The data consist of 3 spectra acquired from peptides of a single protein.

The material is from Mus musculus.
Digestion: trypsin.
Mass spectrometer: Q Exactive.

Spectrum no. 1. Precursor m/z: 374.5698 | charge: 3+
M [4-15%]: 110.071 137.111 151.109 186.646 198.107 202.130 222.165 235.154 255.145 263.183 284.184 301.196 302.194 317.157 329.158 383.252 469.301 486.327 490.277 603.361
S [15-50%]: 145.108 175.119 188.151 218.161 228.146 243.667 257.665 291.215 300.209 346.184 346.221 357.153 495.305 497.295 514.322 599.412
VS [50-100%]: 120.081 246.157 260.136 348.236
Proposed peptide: [iTRAQ4plex]-RVNLFGK[iTRAQ4plex] [fairly high, 90%]
What each peak is: 291.22 y1; 348.24 y2; 495.31 y3; 151.11 b1++; 514.32 b3; 257.67 b3++; 383.25 b2-NH3; 497.30 b3-NH3; 486.33 a3; 120.08 imm F; 145.11 whole tag

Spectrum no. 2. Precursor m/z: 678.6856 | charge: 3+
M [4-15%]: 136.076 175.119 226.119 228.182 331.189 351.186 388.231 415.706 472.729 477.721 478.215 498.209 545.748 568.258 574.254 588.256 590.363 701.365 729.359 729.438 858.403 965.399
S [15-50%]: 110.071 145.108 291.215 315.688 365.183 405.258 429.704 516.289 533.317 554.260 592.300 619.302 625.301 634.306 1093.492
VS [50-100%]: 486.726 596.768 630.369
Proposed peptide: [iTRAQ4plex]-WFNHENYGLVPQNK[iTRAQ4plex] [high, 99%]
What each peak is: 291.22 y1; 405.26 y2; 533.32 y3; 630.37 y4; 315.69 y4++; 729.44 y5; 331.19 b1; 592.30 b3; 729.36 b4; 365.18 b4++; 858.40 b5; 429.70 b5++; 486.73 b6++; 568.26 b7++; 596.77 b8++; 388.23 y2-NH3; 516.29 y3-NH3; 477.72 b6-H2O++; 478.22 b6-NH3++; 588.26 b8-NH3++; 701.37 a4; 226.12 internal PQ; 110.07 imm H; 136.08 imm Y; 145.11 whole tag

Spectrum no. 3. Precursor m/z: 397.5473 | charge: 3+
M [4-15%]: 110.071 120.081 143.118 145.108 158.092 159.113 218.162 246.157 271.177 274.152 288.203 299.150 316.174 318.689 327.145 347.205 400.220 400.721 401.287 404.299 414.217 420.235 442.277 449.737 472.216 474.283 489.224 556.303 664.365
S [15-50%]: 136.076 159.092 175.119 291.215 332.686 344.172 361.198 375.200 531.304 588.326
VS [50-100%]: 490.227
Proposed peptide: [iTRAQ4plex]-TEDIGGLWR [high, 99%]
What each peak is: 175.12 y1; 361.20 y2; 474.28 y3; 531.30 y4; 588.33 y5; 246.16 b1; 375.20 b2; 490.23 b3; 158.09 y1-NH3; 344.17 y2-NH3; 472.22 b3-H2O; 218.16 a1; 347.21 a2; 414.22 internal GGLW; 159.09 imm W; 145.11 whole tag

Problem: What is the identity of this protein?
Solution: Dimethylaniline monooxygenase [N-oxide-forming] 2 (Fmo2, Q8K2I3).

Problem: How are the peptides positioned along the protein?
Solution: TEDIGGLWR (34-42), WFNHENYGLVPQNK (263-276), RVNLFGK (416-422).

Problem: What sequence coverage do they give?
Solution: They account for 30 of the protein's 535 residues (6%).